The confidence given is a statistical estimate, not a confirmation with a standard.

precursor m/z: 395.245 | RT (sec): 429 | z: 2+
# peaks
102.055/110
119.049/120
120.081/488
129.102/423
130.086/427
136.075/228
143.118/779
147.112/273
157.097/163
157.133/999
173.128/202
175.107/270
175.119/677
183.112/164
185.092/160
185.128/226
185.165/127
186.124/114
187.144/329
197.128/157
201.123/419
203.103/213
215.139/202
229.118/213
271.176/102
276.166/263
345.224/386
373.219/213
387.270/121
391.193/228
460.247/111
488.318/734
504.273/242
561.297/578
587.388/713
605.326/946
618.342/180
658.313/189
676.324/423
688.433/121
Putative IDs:
  TTVTVLR: high
Molecular formula: C34H64N10O11 | Theoretical neutral mass: 788.4756 Da | Matched intensity: 24% | Bond coverage: 5 of 6 | From protein: Magnesium-transporting ATPase, P-type 1 (DDB_G0268810, Q55EN7) | Measured neutral mass: 788.475 Da | Order not fixed by the main ion series: V5-L6
Identified fragments:
| m/z | ion |
|---|---|
| 488.318 | y4 |
| 587.388 | y5 |
| 175.119 | y1 |
| 175.107 | a2 |
| 203.103 | b2 |
| 185.092 | b2-H2O |
| 688.433 | y6 |
| 387.270 | y3 |
| 271.176 | y2-NH3 |

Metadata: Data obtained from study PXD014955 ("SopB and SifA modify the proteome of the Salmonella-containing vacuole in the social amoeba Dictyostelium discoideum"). The study's record names Dictyostelium discoideum and Salmonella enterica subsp. enterica serovar Typhimurium str. 14028S. Digested with trypsin. The peptide ions were fragmented by HCD; the mass spectrometer was Q Exactive.